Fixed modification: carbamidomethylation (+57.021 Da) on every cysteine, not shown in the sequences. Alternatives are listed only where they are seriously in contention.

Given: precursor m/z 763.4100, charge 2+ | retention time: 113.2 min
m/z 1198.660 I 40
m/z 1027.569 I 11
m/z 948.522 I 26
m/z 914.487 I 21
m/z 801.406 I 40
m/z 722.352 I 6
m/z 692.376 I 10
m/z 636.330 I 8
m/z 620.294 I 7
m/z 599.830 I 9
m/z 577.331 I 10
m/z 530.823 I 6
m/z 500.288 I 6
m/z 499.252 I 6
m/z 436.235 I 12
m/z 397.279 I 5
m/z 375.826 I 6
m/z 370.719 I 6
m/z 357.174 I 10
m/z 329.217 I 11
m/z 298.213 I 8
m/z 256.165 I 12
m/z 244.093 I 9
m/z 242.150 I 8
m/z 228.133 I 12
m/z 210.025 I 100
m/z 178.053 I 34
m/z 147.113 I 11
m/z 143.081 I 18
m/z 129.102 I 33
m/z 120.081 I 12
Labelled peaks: y1 = 147.113 | y4 = 436.235 | y7 = 801.406 | y8 = 914.487 | y9 = 1027.569 | y12++ = 692.376 | b2 = 143.081 | b3 = 256.165 | b5 = 499.252 | y1-H2O = 129.102 | int LNE = 357.174
First choice: AALNELIDHITSTK (confidence 90%)
Mods: none | Formula: C66H112N18O23 | Precursor error: -6.1 ppm | Share of listed intensity explained: 36% | Backbone bonds with an ion: 7 of 13 | Protein: Serine/threonine-protein phosphatase 2A regulatory subunit pptr-1 (pptr-1, O18178) | Protein positions: 116-129

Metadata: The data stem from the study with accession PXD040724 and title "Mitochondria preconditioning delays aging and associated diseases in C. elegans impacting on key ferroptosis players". Taxonomy: Caenorhabditis elegans. The study asks whether mild iron depletion, through frataxin silencing or the iron chelator bipyridine, protects C. elegans against hypoxia-, age- and proteotoxicity-induced neuromuscular decline, possibly by counteracting ferroptosis. Proteomics of worm lysates was used to examine the mechanism. Conditions of this sample: material: whole worms; extract: tryptic digest of worm lysate. Peptides were generated by digestion with trypsin. MS used: Q Exactive.